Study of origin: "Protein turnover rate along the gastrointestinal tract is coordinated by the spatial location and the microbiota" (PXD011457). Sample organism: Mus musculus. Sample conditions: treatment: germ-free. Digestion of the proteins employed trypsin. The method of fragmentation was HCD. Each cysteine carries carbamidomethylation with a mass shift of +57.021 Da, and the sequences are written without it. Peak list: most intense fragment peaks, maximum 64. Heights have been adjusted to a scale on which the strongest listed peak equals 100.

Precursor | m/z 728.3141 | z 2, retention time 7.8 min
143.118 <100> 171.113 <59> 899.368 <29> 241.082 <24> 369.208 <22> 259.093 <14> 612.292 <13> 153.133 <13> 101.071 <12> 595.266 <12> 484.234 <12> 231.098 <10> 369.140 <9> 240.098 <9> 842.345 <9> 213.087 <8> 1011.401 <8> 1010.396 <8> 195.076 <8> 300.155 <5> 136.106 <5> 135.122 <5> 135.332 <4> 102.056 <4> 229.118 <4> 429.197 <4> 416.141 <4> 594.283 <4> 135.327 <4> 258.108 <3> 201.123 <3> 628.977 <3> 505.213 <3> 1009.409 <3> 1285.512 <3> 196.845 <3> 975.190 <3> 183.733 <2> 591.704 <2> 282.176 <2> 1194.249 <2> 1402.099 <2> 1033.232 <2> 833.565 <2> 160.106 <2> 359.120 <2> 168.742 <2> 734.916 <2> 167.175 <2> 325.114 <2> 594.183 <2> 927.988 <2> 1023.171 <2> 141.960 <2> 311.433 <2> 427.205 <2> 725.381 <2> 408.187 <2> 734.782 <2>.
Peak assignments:
* 143.118 = a_2
* 171.113 = b_2
* 899.368 = y_8
* 241.082 = int(EE-H2O)
* 369.208 = y_3
* 259.093 = int(EE)
* 612.292 = y_5
* 153.133 = y_1
* 101.071 = imm(Q)
* 595.266 = y_5-NH3
* 484.234 = y_4
* 231.098 = int(EE-CO)
* 240.098 = int(EQ-H2O)
* 842.345 = y_7
* 1011.401 = y_9-NH3 iso1
* 1010.396 = y_9-NH3
* 300.155 = b_3
* 136.106 = y_1-NH3
* 135.122 = y_1-H2O
* 102.056 = imm(E)
* 229.118 = int(VE)
* 429.197 = b_4
* 416.141 = int(QGDD)
* 594.283 = y_5-H2O
* 258.108 = int(EQ)
* 201.123 = int(VE-CO)
* 505.213 = y_9-H2O 2+
* 1009.409 = y_9-H2O
* 1285.512 = y_11
* 282.176 = y_2
* 359.120 = int(DDQ)
Matches:
- AVEEQGDDQDSEK[Label:13C(6)] (0.99)
Mass error: +2.2 ppm; Intensity explained: 83%; Bonds covered: 10 of 12; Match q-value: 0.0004; Protein's organism: Mus musculus; Precursor neutral mass: 1454.614 Da; Stretches of unproven order: A1-V2